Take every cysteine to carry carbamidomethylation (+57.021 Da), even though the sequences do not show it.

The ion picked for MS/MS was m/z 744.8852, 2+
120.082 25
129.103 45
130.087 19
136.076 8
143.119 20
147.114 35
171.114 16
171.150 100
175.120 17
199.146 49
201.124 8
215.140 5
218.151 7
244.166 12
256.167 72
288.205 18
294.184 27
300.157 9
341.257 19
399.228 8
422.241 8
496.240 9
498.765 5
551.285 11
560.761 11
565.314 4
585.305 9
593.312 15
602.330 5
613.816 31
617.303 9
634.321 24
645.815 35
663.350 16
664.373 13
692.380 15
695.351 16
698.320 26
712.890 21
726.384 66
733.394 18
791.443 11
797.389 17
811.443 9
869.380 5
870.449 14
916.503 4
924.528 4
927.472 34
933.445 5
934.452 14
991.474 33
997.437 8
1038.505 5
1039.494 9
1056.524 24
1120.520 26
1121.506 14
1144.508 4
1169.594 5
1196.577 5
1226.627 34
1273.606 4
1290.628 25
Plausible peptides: {"VVGLEGHVM(ox)EQFK": "99%"}
Mods: oxidation on M9 | Explained intensity: 75% | Bonds covered: 12 of 12 | Precursor neutral mass: 1487.756 Da
Matched peaks: [(147.114, "y1+"), (294.184, "y2+"), (422.241, "y3+"), (551.285, "y4+"), (698.320, "y5+"), (797.389, "y6+"), (934.452, "y7+"), (991.474, "y8+"), (496.240, "y8++"), (1120.520, "y9+"), (560.761, "y9++"), (617.303, "y10++"), (1290.628, "y11+"), (645.815, "y11++"), (695.351, "y12++"), (199.146, "b2+"), (256.167, "b3+"), (692.380, "b7+"), (791.443, "b8+"), (129.103, "y1-H2O+"), (130.087, "y1-NH3+"), (634.321, "y5-CH4SO+"), (733.394, "y6-CH4SO+"), (870.449, "y7-CH4SO+"), (927.472, "y8-CH4SO+"), (1056.524, "y9-CH4SO+"), (585.305, "y10-CH4SO++"), (1226.627, "y11-CH4SO+"), (1273.606, "y11-NH3+"), (613.816, "y11-CH4SO++"), (663.350, "y12-CH4SO++"), (171.150, "a2+"), (143.119, "int GL-CO"), (171.114, "int GL"), (300.157, "int GLE"), (399.228, "int VGLE"), (120.082, "immonium F")]

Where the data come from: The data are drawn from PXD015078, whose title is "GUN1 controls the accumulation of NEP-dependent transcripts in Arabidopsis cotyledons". Derived from Arabidopsis thaliana. Digestion enzyme: trypsin. MS/MS acquired on Q Exactive.